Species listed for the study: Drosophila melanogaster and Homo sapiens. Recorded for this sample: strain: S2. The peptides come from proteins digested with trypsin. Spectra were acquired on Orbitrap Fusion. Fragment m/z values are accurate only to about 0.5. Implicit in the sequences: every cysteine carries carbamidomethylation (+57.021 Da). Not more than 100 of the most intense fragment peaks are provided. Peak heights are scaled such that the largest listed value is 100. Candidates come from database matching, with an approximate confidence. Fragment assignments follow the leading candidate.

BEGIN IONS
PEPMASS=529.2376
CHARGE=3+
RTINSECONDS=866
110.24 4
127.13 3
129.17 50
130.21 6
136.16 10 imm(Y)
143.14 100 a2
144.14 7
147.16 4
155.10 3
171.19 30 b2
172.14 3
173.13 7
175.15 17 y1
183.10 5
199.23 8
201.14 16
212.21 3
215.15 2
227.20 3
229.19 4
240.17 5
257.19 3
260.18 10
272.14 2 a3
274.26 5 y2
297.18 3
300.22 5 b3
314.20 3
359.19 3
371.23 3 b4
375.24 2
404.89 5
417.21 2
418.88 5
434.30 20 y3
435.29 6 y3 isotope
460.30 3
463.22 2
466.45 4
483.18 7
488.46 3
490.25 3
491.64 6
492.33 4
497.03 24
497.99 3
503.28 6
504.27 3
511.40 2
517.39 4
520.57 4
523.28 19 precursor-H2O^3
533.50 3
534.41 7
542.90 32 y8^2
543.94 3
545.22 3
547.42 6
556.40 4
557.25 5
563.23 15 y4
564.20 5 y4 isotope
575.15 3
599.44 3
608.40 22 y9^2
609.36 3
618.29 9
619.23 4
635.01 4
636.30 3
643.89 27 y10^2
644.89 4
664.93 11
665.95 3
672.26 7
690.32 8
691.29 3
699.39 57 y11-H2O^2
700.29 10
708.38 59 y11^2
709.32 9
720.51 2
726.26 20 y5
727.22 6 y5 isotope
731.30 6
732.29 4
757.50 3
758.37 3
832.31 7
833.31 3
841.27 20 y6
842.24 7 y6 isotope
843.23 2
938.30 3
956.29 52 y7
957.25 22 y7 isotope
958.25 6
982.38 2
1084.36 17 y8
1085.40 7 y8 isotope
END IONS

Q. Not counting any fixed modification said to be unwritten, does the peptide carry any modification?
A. No, nothing to report.

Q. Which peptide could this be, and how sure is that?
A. AVEAMKDDYECVR
Certainty: 99%
Competing matches: none close

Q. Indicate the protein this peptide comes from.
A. Integrator complex subunit 4 (IntS4, Q9W3E1, Drosophila melanogaster), residues 294 to 306.

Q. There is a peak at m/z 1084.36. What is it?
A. That peak, m/z 1084.36, is y8: the last 8 residues (KDDYECVR), charge 1+.

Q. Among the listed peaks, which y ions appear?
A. y1, y2, y3, y4, y5, y6, y7, y8, y9, y10 and y11.